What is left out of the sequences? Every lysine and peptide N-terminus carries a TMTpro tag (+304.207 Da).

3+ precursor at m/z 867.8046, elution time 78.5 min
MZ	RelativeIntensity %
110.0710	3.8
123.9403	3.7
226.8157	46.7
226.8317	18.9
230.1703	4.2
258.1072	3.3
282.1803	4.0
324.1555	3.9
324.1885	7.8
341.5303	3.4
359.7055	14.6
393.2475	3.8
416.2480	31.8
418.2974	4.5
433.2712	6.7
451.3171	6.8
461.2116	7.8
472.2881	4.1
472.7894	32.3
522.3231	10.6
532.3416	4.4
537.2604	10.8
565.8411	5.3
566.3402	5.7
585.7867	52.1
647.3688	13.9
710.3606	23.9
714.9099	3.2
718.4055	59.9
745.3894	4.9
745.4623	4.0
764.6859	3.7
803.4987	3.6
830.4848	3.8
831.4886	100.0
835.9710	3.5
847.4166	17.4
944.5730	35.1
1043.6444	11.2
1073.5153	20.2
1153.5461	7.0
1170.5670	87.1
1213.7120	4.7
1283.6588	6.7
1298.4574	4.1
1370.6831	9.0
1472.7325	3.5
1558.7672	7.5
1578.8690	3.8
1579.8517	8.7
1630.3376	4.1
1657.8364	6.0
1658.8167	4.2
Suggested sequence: QVDAIIVSTSLPPEHPFYQR
Match confidence: 99%
Elemental formula: C113[13C]7H186N28[15N]2O34 | Calculated monoisotopic mass: 2600.3923 Da | Error: -0.1 ppm | Share of listed intensity explained: 66% | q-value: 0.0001
Peaks accounted for: 710.36 -> y5; 847.42 -> y6; 1073.52 -> y8; 537.26 -> y8++; 1170.57 -> y9; 585.79 -> y9++; 1283.66 -> y10; 1370.68 -> y11; 1558.77 -> y13; 1657.84 -> y14; 433.27 -> b1; 532.34 -> b2; 647.37 -> b3; 718.41 -> b4; 831.49 -> b5; 944.57 -> b6; 1043.64 -> b7; 1153.55 -> y9-NH3; 1213.71 -> b9-H2O; 803.50 -> a5; 324.16 -> PPE internal; 461.21 -> PPEH internal; 110.07 -> immonium H

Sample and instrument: The digestion used trypsin. These spectra were measured on Orbitrap Fusion Lumos.